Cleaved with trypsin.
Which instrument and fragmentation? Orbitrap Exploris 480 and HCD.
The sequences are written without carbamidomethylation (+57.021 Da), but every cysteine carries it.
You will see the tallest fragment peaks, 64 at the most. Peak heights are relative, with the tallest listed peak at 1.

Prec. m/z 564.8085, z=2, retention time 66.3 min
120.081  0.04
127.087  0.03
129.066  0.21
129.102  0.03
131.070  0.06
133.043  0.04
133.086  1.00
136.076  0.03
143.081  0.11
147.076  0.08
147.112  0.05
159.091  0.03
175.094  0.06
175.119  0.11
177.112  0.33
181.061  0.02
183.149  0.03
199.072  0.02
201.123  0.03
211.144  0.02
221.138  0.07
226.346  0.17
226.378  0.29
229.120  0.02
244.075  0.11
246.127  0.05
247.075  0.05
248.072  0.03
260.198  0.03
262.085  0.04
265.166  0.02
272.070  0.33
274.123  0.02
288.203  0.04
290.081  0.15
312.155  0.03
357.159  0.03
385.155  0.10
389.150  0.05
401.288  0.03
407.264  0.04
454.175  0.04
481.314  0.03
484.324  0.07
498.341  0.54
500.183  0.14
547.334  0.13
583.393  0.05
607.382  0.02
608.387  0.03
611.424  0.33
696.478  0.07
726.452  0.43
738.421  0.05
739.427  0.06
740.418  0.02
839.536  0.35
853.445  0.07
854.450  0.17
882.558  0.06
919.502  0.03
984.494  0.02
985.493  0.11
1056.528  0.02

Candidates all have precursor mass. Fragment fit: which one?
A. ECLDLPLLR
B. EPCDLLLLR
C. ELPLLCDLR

Choose A, ECLDLPLLR.

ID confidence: almost certain
Assignments:
- imm C(cam), 133.043
- y(1), 175.119
- a(2), 262.085
- b(2)-H2O, 272.070
- y(2), 288.203
- b(2), 290.081
- b(3)-H2O, 385.155
- y(3), 401.288
- y(4)-NH3, 481.314
- y(4), 498.341
- b(4)-H2O, 500.183
- y(5), 611.424
- y(6), 726.452
- y(7), 839.536
Likely interfering peptide: AAMDMTVFLK, charge 2, m/z 563.79; its peaks: b(2) 143.081, y(1) 147.112, y(2) 260.198, b(3) 274.123, b(4) 389.150, y(3) 407.264, y(5) 607.382, y(6) 738.421, y(7) 853.445, y(8) 984.494